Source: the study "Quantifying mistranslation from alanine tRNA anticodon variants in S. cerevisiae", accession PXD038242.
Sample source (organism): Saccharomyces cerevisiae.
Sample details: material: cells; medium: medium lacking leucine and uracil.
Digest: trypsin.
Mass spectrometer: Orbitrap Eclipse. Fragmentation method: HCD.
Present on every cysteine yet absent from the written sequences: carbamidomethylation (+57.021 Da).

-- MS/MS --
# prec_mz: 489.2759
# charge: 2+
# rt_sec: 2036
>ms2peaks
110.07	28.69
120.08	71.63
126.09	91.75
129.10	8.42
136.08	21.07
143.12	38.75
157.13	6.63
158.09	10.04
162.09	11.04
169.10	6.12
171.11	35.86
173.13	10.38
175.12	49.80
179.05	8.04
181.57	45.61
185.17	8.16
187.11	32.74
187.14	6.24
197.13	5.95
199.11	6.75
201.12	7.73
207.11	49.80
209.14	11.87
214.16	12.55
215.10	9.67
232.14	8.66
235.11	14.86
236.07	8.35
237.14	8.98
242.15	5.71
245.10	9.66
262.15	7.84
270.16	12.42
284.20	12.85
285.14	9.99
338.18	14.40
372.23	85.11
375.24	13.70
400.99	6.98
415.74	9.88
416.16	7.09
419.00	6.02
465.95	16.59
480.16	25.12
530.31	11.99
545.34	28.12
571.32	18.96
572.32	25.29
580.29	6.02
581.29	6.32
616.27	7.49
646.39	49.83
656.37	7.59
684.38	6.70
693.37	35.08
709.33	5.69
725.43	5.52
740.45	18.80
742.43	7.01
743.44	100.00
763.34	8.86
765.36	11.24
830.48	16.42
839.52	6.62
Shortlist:
1. FSPTK(ac)LSR [0.99]
PTMs: acetylation on K5; Molecular formula: C44H72N12O13; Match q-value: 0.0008; Species: Saccharomyces cerevisiae
Ion assignments:
743.44 y6
126.09 imm K(ac)-NH3
372.23 y6^2
120.08 imm F
646.39 y5
175.12 y1
207.11 a2
143.12 imm K(ac)
171.11 int(PT-CO)
545.34 y4
830.48 y7
235.11 b2
375.24 y3
284.20 int(K(ac)L)
173.13 int(LS-CO)
158.09 y1-NH3
415.74 y7^2
262.15 y2
201.12 int(LS)
199.11 int(PT)
725.43 y6-H2O